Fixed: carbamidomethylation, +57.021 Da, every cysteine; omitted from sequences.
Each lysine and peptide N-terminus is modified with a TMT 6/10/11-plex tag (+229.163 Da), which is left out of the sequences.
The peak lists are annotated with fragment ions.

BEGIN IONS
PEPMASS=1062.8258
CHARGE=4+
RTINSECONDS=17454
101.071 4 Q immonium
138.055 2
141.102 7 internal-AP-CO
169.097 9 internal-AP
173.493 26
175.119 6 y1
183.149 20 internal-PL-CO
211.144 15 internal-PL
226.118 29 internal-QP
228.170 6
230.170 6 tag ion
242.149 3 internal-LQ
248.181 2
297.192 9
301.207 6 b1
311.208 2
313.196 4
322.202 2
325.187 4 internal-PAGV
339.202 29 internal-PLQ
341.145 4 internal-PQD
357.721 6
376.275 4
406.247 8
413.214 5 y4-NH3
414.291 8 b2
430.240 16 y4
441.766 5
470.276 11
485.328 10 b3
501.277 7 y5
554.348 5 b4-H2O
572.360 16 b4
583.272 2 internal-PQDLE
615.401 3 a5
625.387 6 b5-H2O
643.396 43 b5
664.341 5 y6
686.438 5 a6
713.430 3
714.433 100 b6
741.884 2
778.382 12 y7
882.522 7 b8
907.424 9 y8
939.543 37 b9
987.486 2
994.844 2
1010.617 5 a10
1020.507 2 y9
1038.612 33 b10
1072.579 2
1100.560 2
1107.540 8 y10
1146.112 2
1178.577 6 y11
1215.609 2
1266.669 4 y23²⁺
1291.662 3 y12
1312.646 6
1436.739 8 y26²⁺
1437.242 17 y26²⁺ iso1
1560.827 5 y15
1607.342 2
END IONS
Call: ALASAAPAGVPLQPQDLEFTRLPN(deam)GLVIASLENYAPASR - strong, 90%
Chemical formula: C188[13C]4H308N49[15N]O58
Monoisotopic mass: 4247.2793 Da
Neutral mass: 4247.274 Da
Order not shown by the fragments: P7-A8, P11-Q13, P14-D16, L17-N24, G25-V27, P36-S38

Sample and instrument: This sample is of Sus scrofa domesticus origin. Sample details: strain: Large White; material: myocardial tissue. The protein sample was treated with trypsin for digestion. These are HCD spectra acquired on Orbitrap Fusion.